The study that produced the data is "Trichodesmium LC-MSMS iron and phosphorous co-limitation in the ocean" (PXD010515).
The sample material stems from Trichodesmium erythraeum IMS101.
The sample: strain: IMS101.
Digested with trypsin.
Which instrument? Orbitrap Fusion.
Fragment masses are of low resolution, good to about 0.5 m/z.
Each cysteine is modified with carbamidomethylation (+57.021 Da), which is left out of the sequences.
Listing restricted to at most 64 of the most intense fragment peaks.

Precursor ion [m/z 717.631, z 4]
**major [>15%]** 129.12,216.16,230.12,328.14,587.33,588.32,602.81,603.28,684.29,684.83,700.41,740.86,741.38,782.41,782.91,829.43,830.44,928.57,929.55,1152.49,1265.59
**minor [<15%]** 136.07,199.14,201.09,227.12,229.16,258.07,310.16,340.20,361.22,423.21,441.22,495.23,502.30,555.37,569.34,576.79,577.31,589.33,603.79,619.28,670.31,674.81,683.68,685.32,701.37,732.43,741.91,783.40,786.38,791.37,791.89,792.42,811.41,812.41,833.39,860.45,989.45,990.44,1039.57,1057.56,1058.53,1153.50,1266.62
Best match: SKPEIAAHLQEYLTTQEVELPETLK
Reliability: confident, 99%
Mods: none; Chemical formula: C128H207N31O43; Explained intensity: 51%; Bonds covered: 12 of 24; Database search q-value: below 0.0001; Source protein: L-glutamate gamma-semialdehyde dehydrogenase (Tery_3446, Q10YY5); Location: 72-96; Neutral mass: 2866.495 Da; Order not shown by the fragments: S1-K2, P3-I5, A6-E11, T15-Q16, P21-E22, T23-K25
Interpreted peaks: y1-H2O = 129.12, immonium Y = 136.07, b2-NH3 = 199.14, b2 = 216.16, y3 = 361.22, b5 = 555.37, y5-H2O = 569.34, y5 = 587.33, y5 isotope = 588.32, b11 2+ = 602.81, b12 2+ = 684.29, y6 = 700.41, y6 isotope = 701.37, b13 2+ = 740.86, b14-H2O 2+ = 782.41, b14 2+ = 791.37, y7-H2O = 811.41, y7 = 829.43, y7 isotope = 830.44, y8 = 928.57, y9-H2O = 1039.57, y9 = 1057.56